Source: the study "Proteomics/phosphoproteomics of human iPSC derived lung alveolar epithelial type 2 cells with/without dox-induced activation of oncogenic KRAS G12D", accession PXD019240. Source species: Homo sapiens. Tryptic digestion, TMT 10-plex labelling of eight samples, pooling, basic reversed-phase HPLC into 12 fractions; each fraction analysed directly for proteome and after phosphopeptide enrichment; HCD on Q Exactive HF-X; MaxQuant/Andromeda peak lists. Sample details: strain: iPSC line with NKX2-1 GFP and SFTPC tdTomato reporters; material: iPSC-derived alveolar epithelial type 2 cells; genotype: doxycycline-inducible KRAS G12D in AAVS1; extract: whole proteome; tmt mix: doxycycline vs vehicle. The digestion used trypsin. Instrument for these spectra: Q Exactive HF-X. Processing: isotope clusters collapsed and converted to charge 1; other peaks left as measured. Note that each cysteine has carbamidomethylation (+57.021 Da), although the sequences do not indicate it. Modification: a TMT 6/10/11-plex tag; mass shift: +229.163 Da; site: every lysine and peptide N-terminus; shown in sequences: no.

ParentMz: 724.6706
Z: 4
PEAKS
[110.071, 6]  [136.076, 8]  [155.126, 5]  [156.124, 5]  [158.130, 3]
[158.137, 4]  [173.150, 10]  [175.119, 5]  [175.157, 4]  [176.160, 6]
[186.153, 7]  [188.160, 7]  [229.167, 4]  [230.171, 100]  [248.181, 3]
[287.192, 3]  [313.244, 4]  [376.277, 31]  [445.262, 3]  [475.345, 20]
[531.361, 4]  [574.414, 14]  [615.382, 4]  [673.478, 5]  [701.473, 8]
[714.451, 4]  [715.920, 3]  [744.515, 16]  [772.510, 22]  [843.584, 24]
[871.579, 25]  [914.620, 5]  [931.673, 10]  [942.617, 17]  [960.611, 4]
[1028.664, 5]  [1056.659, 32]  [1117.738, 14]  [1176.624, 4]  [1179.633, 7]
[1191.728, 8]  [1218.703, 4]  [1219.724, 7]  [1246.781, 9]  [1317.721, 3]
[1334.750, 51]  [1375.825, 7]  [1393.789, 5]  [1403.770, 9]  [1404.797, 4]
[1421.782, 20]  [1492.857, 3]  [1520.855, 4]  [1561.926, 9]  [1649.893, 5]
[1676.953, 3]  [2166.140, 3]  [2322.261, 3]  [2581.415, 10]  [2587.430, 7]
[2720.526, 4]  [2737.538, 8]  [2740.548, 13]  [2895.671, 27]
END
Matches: {"GGKAVANYDSVEEGEKVVK": 0.99}
Modifications: only the fixed ones
Chemical formula: C117[13C]16H219N27[15N]4O39
Calculated mass: 2894.6525 Da
Mass error: +0.3 ppm
Share of listed intensity explained: 78%
Bonds covered: 16 of 18
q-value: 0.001
Protein match: Peroxisomal multifunctional enzyme type 2 (HSD17B4, P51659)
Measured neutral mass: 2894.653 Da
Residues whose order the peaks leave open: G2-K3, G14-E15
Ions assigned: 230.171 -> intact tag, 1334.750 -> b9, 1056.659 -> b7, 376.277 -> y1, 2895.671 -> p, 871.579 -> b5, 843.584 -> a5, 772.510 -> b4, 475.345 -> y2, 1421.782 -> b10, 942.617 -> b6, 744.515 -> a4, 574.414 -> y3, 1117.738 -> y6, 931.673 -> y4, 1403.770 -> b10-H2O, 1561.926 -> y10, 1246.781 -> y7, 136.076 -> immonium Y, 1191.728 -> a8, 701.473 -> b3, 1219.724 -> b8, 1375.825 -> y8, 1028.664 -> a7, 914.620 -> a6, 1649.893 -> b12, 673.478 -> a3, 1393.789 -> a10, 1520.855 -> b11, 615.382 -> y7-NH3++, 1676.953 -> y11, 1492.857 -> a11, 287.192 -> b1, 2322.261 -> b16, 1317.721 -> b9-NH3